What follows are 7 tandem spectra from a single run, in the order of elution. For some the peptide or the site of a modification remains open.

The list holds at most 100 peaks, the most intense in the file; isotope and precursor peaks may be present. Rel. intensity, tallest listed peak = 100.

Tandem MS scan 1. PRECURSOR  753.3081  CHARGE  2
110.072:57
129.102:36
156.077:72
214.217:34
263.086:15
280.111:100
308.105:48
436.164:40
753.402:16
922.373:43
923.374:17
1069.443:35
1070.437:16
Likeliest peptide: C[Carbamidomethyl]FQFGSSSHSSHH picked at isotope +1
P(correct): 0.90
Alternatives: none in contention
Formula: C63H85N21O21S
Monoisotopic mass: 1503.5950 Da
Bonds covered: 4 of 12
Labelled peaks: 110.072 H immonium, 156.077 y1, 280.111 a2, 308.105 b2, 436.164 b3, 922.373 y9, 923.374 y9 13C, 1069.443 y10, 1070.437 y10 13C

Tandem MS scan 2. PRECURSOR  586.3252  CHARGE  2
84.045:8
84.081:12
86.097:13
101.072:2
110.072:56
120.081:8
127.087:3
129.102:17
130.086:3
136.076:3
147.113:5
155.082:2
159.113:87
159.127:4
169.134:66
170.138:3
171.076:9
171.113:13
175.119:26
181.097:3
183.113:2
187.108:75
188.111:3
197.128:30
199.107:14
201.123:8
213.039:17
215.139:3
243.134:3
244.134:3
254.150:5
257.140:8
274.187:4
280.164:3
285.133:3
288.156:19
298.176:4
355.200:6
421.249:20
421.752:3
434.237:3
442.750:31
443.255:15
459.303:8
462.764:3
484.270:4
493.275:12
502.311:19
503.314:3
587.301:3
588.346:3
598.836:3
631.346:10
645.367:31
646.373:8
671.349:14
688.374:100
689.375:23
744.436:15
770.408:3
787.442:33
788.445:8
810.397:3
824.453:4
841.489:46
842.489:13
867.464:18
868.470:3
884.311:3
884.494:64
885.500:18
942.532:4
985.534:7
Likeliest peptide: SVTPVGEGK[Carbamyl]VR
P(correct): 0.85
Alternatives: none in contention
Formula: C49H86N16O17
Monoisotopic mass: 1170.6357 Da
Bonds covered: 8 of 10
Labelled peaks: 84.045 E-H2O immonium, 159.113 a2, 169.134 internal PV-CO, 170.138 internal PV-CO 13C, 171.113 internal TP-CO, 175.119 y1, 181.097 internal TP-H2O, 183.113 internal VT-H2O, 187.108 b2, 188.111 b2 13C, 197.128 internal PV, 199.107 internal TP, 201.123 internal VT, 254.150 internal PVG, 274.187 y2, 280.164 internal VTP-H2O, 288.156 b3, 298.176 internal VTP, 355.200 internal TPVG, 434.237 y8-NH3++, 442.750 y8++, 443.255 y8++ 13C, 493.275 y9++, 502.311 y4, 503.314 y4 13C, 631.346 y5, 671.349 y6-NH3, 688.374 y6, 689.375 y6 13C, 770.408 y7-NH3, 787.442 y7, 788.445 y7 13C, 867.464 y8-NH3, 868.470 y8-NH3 13C, 884.494 y8, 885.500 y8 13C, 985.534 y9

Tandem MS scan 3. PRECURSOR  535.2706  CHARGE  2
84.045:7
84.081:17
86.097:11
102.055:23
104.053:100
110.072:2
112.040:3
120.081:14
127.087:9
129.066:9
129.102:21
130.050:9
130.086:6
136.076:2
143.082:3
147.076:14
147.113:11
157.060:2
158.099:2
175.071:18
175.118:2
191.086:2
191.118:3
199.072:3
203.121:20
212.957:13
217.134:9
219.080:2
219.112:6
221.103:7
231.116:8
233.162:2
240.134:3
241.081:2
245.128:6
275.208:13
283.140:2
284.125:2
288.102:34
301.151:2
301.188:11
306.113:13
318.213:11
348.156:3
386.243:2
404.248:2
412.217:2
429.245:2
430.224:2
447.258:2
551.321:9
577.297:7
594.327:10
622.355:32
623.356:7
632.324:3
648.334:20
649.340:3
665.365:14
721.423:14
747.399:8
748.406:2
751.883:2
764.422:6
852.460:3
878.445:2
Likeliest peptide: SSMVAFEK[Carbamyl]K
P(correct): 0.90
Alternatives: none in contention
Formula: C46H76N12O15S
Monoisotopic mass: 1068.5274 Da
Bonds covered: 7 of 8
Labelled peaks: 84.045 E-H2O immonium, 84.081 K-NH3 immonium, 102.055 E immonium, 104.053 M immonium, 120.081 F immonium, 129.102 y1-H2O, 130.086 y1-NH3, 147.076 a2, 147.113 y1, 157.060 b2-H2O, 175.071 b2, 191.086 internal SM-CO, 191.118 internal AF-CO, 203.121 internal MV-CO, 219.080 internal SM, 219.112 internal AF, 231.116 internal MV, 283.140 internal EK[Carbamyl]-H2O, 288.102 b3-H2O, 301.151 internal EK[Carbamyl], 301.188 y2-NH3, 306.113 b3, 318.213 y2, 348.156 internal AFE, 429.245 y3-H2O, 430.224 y3-NH3, 447.258 y3, 577.297 y4-NH3, 594.327 y4, 648.334 y5-NH3, 649.340 y5-NH3 13C, 665.365 y5, 747.399 y6-NH3, 748.406 y6-NH3 13C, 764.422 y6, 878.445 y7-NH3

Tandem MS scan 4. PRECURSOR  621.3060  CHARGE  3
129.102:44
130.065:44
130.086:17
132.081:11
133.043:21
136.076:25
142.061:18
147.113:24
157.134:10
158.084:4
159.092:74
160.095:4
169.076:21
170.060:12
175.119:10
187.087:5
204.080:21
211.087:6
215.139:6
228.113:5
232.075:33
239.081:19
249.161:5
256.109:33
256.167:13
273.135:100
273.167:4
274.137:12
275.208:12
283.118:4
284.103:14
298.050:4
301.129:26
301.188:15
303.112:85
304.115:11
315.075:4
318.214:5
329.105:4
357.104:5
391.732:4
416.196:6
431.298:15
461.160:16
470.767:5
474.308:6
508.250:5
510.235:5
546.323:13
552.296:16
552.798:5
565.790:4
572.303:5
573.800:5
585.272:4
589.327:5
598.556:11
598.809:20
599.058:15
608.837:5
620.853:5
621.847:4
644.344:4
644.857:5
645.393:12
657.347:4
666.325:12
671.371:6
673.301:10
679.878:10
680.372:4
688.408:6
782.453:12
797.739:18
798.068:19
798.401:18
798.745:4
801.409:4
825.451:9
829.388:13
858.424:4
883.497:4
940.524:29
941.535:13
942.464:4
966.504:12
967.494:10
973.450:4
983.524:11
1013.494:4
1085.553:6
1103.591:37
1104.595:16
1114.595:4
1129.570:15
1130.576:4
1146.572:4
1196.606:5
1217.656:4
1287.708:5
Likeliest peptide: no confident match

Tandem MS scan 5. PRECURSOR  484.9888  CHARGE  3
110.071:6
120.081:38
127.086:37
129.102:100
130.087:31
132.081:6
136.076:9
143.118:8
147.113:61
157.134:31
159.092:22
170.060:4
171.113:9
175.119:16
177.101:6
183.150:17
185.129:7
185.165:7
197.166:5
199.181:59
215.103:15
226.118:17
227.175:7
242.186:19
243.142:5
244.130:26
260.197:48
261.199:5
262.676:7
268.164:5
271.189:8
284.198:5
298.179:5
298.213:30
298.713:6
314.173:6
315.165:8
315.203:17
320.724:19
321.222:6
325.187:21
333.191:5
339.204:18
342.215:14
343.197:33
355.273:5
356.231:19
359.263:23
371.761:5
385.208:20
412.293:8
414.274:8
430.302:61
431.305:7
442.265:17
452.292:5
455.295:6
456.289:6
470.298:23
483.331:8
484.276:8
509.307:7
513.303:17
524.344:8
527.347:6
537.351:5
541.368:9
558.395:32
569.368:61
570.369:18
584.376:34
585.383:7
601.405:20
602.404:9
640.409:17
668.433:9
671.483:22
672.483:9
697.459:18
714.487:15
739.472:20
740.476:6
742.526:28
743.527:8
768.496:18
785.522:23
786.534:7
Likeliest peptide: LIKDVVALK[Carbamyl]AVIK
P(correct): 0.90
Alternatives: none in contention
Formula: C68H125N17O17
Monoisotopic mass: 1451.9439 Da
Bonds covered: 11 of 12
Labelled peaks: 129.102 y1-H2O, 130.087 y1-NH3, 147.113 y1, 199.181 a2, 227.175 b2, 242.186 y2-H2O, 260.197 y2, 261.199 y2 13C, 284.198 internal VAL, 314.173 internal DVV, 342.215 internal K[Carbamyl]AV, 343.197 internal KDV, 355.273 b3, 356.231 internal ALK[Carbamyl], 359.263 y3, 385.208 internal DVVA, 412.293 y4-H2O, 430.302 y4, 431.305 y4 13C, 442.265 internal KDVV, 452.292 b4-H2O, 455.295 internal VALK[Carbamyl], 470.298 b4, 541.368 a5, 569.368 b5, 570.369 b5 13C, 584.376 y5-NH3, 585.383 y5-NH3 13C, 601.405 y5, 602.404 y5 13C, 668.433 b6, 697.459 y6-NH3, 714.487 y6, 739.472 b7, 740.476 b7 13C, 768.496 y7-NH3, 785.522 y7

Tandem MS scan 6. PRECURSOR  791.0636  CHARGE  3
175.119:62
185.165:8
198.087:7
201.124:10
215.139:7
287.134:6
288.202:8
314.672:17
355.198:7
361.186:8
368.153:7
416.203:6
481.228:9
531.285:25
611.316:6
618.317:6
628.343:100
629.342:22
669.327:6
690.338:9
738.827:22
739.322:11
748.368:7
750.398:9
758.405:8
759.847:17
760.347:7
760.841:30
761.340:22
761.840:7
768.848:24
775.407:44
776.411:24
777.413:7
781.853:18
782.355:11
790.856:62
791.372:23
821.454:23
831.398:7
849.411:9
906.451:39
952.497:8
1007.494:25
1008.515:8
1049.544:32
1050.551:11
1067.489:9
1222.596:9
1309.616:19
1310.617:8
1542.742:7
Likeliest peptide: KDLWSNVVMSGGSTMFPGIADR picked at isotope +3
P(correct): 0.85
Alternatives: none in contention
Formula: C103H162N28O32S2
Monoisotopic mass: 2367.1351 Da
Bonds covered: 7 of 21
Labelled peaks: 175.119 y1, 314.672 y6++, 361.186 y3, 531.285 y5, 611.316 y6-NH3, 628.343 y6, 629.342 y6 13C, 775.407 y7, 776.411 y7 13C, 777.413 y7 13C2, 906.451 y8, 1007.494 y9

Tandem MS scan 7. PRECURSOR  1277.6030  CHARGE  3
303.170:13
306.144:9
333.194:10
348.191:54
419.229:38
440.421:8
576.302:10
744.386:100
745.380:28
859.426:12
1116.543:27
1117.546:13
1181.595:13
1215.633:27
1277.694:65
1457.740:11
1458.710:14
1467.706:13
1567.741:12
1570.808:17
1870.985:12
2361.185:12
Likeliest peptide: ALYAYDAQ[Deamidated]DTDELTFNEGEIIEIVKEDPAGWWK
P(correct): 0.50
Alternatives: ALYAYDAQDTDELTFN[Deamidated]EGEIIEIVKEDPAGWWK - 0.25; ALYAYDAQDTDELTFNEGEIIEIVKEDPAGWWK picked at isotope +1 - 0.10
Labelled peaks for the first candidate: 333.194 y2, 348.191 b3, 419.229 b4, 576.302 y4, 744.386 y6, 859.426 y7, 1116.543 y9, 1117.546 y9 13C, 1215.633 y10, 1457.740 y12, 1458.710 y25-H2O++, 1467.706 y25++, 1567.741 y27++, 1570.808 y13, 2361.185 y20

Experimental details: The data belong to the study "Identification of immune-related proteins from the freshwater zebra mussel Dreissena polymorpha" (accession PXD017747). Sample species: Dreissena polymorpha. The enzyme used for digestion was trypsin. Instrument = Q Exactive HF.